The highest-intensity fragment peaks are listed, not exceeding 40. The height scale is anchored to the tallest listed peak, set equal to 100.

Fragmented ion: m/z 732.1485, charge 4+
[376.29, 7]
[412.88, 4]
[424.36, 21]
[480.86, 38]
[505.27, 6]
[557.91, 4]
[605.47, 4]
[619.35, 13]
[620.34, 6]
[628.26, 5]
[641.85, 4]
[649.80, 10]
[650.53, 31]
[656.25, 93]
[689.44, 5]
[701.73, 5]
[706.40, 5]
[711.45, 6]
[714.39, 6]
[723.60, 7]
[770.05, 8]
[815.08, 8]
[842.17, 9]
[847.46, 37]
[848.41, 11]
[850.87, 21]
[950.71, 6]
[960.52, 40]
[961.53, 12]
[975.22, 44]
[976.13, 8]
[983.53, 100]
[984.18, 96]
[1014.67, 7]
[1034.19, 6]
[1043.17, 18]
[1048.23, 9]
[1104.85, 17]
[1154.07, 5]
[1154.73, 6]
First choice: [+229.1629]-NFENLIPDAPELIHDFLVNEK[+229.1629] (highly likely, 90%)
Chemical formula: C129[13C]8H211N29[15N]2O39 | Calculated mass: 2924.5690 Da | Precursor mass error: -1.4 ppm | Matched intensity: 48% | Bonds covered: 9 of 20 | Source protein: Coatomer subunit beta (Copb1, P23514) | Taxon: Rattus norvegicus | Order taken from the database: N1-E3, N4-L5, P7-A9, P10-F16
Annotation: 376.29: y1 | 424.36: b5++ | 505.27: y2 | 619.35: y3 | 620.34: b3 | 656.25: y15+++ | 706.40: a4 | 842.17: y12++ | 847.46: b5 | 960.52: b6 | 983.53: y15++ | 1048.23: b16++ | 1104.85: b17++

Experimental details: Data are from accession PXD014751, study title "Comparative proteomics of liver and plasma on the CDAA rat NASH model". Organism: Rattus norvegicus. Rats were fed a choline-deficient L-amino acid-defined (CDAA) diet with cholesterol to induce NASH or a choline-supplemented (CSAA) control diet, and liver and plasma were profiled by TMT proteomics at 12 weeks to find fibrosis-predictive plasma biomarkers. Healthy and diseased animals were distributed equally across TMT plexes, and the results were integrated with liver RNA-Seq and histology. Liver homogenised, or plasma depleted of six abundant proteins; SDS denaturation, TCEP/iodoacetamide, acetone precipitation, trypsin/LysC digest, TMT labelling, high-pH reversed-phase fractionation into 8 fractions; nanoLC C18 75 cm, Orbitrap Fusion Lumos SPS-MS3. Sample details: strain: Han Wistar (RjHan:WI); time: 12 weeks on diet; diet: CDAA and CSAA animals mixed in one TMT plex. Proteins were digested with trypsin. MS instrument: Orbitrap Fusion Lumos | fragmentation: CID. Low-resolution MS/MS; allow 0.5 m/z on fragment masses.